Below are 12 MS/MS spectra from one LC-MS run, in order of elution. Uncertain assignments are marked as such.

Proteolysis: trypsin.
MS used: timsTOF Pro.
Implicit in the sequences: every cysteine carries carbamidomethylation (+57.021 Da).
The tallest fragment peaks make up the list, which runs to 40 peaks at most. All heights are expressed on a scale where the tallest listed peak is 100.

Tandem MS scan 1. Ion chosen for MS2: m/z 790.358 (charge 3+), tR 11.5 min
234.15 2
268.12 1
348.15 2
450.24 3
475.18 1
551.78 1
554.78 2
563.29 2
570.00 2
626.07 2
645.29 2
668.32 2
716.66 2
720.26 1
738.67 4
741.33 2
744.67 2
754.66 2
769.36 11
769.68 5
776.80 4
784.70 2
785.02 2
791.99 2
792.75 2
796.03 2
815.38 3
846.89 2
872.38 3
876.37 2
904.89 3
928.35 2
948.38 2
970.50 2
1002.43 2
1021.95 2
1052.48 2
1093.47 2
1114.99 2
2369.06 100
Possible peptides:
* HQGVM[Oxidation]VGM[Oxidation]GNKDSYVGDEAQSK - 60%
* another sequence or form - 40%
Fragment annotation: prec = 2369.06; b8 = 872.38; y8-H2O = 815.38; y21+++ = 744.67; b16++ = 846.89; b6 = 668.32; y20++ = 1052.48

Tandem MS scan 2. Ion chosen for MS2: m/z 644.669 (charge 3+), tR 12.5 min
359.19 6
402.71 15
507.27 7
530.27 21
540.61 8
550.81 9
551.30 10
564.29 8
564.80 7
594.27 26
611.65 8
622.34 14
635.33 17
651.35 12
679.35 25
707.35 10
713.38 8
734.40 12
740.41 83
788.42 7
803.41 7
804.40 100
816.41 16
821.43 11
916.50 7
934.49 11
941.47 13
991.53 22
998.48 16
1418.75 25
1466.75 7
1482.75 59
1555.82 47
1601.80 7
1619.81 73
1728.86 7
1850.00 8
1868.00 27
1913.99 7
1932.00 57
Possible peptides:
* VNVHGGAVSLGHPIGM[Oxidation]SGAR - 65%
* VNVHGGAVSIGHPIGM[Oxidation]SGAR - 35%
I/L variants: identical fragment masses.
Fragment annotation, assuming the first: y8 = 804.40; y8-CH4SO = 740.41; y17 = 1619.81; y16 = 1482.75; prec = 1932.00; y17-CH4SO = 1555.82; y6 = 594.27; y16-CH4SO = 1418.75; b11 = 991.53; y6-CH4SO = 530.27; b7 = 635.33; y10 = 998.48; y8++ = 402.71; y9 = 941.47; b8 = 734.40; b9 = 821.43; y10-CH4SO = 934.49; y7 = 707.35; y17+++ = 540.61; y19+++ = 611.65; b6 = 564.29; b9-H2O = 803.41; b12++ = 564.80; y17-H2O = 1601.80; b5 = 507.27; b10-H2O = 916.50; b8-NH3++ = 359.19

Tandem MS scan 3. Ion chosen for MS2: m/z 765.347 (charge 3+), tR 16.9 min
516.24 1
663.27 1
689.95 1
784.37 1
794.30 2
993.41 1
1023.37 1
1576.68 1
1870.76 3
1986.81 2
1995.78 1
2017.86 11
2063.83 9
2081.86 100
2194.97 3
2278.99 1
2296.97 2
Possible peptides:
* VIPNFM[Oxidation]CQGGDFQNHNGTGGK - 90%
Bond coverage: 5 of 20 | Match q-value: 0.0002
Fragment annotation: y19 = 2081.86; y19-CH4SO = 2017.86; y19-H2O = 2063.83; y17 = 1870.76; y20 = 2194.97; PNFM[Oxidation]CQ internal = 794.30; y8 = 784.37; y15 = 1576.68; y6-NH3 = 516.24

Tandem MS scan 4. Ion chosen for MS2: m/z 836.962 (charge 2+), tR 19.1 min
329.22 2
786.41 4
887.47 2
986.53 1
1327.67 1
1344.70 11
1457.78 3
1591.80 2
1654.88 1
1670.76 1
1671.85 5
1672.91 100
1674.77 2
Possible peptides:
* SKIPFNVTPGSEQIR - 90%
Bond coverage: 5 of 14 | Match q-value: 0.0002
Fragment annotation: prec = 1672.91; y12 = 1344.70; y7 = 786.41; y13 = 1457.78; y8 = 887.47; b3 = 329.22; y9 = 986.53; y12-NH3 = 1327.67

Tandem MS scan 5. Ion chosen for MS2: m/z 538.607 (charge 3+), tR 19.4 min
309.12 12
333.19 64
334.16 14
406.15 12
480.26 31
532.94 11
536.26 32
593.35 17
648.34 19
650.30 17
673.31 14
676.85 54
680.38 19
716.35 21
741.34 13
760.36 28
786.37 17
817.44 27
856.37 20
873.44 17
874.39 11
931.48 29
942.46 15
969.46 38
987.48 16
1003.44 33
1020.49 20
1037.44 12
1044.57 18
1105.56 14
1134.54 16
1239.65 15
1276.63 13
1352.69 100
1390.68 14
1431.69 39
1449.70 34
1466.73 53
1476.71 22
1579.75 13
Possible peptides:
* FNGGGHINHSIFWK - 99%
Bond coverage: 9 of 13 | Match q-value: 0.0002
Fragment annotation: y12 = 1352.69; y2 = 333.19; y12++ = 676.85; y13 = 1466.73; y3 = 480.26; y7 = 931.48; y6 = 817.44; y11++ = 648.34; y5 = 680.38; y8 = 1044.57; b11 = 1134.54; FW internal = 334.16

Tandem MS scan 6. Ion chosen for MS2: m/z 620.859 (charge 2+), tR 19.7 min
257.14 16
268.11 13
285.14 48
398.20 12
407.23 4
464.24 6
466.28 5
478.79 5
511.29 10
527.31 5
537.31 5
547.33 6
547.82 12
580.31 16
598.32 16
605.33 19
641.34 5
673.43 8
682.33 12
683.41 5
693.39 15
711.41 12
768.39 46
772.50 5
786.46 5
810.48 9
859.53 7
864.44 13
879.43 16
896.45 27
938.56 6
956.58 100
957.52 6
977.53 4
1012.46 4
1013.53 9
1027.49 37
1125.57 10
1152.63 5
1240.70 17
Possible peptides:
* FHPSVNLSIVK - 99%
Bond coverage: 6 of 10 | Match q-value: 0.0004 | Source protein: Glutamate dehydrogenase (PBANKA_1026200, A0A509AN28)
Fragment annotation: y9 = 956.58; b2 = 285.14; a2 = 257.14; PSVNLS internal = 598.32; b8-H2O = 864.44; PSVN internal = 398.20; b6 = 682.33; PSVNL internal = 511.29; y6 = 673.43; y8 = 859.53; y10++ = 547.33; y7 = 772.50; y9++ = 478.79; b9-H2O = 977.53

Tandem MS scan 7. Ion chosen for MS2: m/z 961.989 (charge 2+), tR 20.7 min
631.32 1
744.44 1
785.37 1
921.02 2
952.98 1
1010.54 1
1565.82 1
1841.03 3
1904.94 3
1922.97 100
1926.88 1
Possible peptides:
* DLEEANIQHEGTLANLR - 90%
Bond coverage: 4 of 16 | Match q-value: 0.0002
Fragment annotation: prec = 1922.97; prec-H2O++ = 952.98; y9 = 1010.54; b7 = 785.37; y7 = 744.44; y14 = 1565.82

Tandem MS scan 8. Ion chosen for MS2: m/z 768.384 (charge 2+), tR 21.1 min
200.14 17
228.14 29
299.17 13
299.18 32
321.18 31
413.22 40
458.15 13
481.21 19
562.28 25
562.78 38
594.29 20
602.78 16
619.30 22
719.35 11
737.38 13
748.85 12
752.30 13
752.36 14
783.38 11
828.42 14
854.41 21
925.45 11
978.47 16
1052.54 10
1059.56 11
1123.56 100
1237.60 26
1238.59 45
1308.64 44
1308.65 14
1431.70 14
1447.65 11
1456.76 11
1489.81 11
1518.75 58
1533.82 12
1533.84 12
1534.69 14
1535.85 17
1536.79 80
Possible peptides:
* NIANPTAM[Oxidation]LLCSSK - 99%
Bond coverage: 8 of 13 | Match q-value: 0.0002
Fragment annotation: y10 = 1123.56; y12 = 1308.64; b4 = 413.22; b3 = 299.18; y3 = 321.18; b2 = 228.14; y11 = 1237.60; y10++ = 562.28; y11++ = 619.30; y7 = 854.41; y5 = 594.29; y4 = 481.21; y10-CH4SO = 1059.56; y8 = 925.45

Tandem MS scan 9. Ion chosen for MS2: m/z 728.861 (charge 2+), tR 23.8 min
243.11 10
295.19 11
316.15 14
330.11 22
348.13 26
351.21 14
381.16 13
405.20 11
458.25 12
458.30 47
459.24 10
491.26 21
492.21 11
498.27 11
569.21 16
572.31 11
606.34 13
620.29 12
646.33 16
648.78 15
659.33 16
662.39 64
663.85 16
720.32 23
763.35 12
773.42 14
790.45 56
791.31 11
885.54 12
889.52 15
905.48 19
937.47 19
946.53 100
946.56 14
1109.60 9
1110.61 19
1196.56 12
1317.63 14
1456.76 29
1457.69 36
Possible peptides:
* MSEYGVQGFPTIK - 99%
Bond coverage: 6 of 12 | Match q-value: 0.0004
Fragment annotation: y9 = 946.53; y6 = 662.39; y7 = 790.45; y4 = 458.30; b3 = 348.13; b3-H2O = 330.11; y8 = 889.52; y7-NH3 = 773.42; y10 = 1109.60

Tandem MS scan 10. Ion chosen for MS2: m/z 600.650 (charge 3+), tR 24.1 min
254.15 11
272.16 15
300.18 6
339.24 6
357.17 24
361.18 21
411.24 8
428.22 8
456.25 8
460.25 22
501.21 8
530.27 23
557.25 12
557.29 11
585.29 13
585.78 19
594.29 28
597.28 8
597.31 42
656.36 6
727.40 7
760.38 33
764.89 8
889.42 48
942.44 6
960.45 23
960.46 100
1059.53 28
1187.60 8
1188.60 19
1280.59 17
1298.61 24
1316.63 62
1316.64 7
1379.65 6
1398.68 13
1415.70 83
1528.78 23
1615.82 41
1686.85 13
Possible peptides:
* LASIVEQVAEYHVEGR - 99%
Bond coverage: 13 of 15 | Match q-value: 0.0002
Fragment annotation: y8 = 960.46; y12 = 1415.70; y11 = 1316.63; y7 = 889.42; y5 = 597.31; y14 = 1615.82; y6 = 760.38; y10++ = 594.29; y9 = 1059.53; y11-H2O = 1298.61; y13 = 1528.78; y9++ = 530.27; y4 = 460.25; y3 = 361.18; y10-NH3++ = 585.78; b3 = 272.16; y10-H2O++ = 585.29; y15 = 1686.85; b3-H2O = 254.15; AEYH internal = 501.21; y13++ = 764.89; y10 = 1187.60; VEQV internal = 456.25; EQVA internal = 428.22; y8-H2O = 942.44

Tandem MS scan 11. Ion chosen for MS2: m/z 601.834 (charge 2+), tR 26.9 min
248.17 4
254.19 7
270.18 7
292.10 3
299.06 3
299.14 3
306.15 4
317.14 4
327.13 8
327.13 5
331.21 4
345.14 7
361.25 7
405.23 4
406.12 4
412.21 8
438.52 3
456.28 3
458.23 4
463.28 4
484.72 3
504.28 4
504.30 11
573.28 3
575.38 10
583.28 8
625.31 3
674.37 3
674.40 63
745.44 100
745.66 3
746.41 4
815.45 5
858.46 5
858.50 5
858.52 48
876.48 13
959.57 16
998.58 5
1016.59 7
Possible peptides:
* DAGTIAGLVVMR - 99%
Bond coverage: 7 of 11 | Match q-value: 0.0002
Fragment annotation: y7 = 745.44; y6 = 674.40; y8 = 858.52; y9 = 959.57; y4 = 504.30; b4 = 345.14; y10 = 1016.59; GLV internal = 270.18; y10-H2O = 998.58; a4 = 317.14; b5 = 458.23; y3 = 405.23

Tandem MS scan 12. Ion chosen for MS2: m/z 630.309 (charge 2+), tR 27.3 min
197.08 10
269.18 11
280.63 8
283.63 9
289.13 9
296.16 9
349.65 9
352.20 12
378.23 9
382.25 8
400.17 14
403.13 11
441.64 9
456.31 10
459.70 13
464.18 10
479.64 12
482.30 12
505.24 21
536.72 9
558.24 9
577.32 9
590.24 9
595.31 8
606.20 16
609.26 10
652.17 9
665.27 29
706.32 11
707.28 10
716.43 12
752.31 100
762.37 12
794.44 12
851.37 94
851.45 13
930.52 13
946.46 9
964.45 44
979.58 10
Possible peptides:
* [Gln->pyro-Glu]-QAIIVSCGWDK - 99%
Bond coverage: 5 of 10 | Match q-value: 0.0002 | Source protein: Receptor for activated c kinase, putative (PBANKA_0703900, A0A509AJK0)
Fragment annotation: y6 = 752.31; y7 = 851.37; y8 = 964.45; y5 = 665.27; y4 = 505.24; b3 = 296.16; y8-H2O = 946.46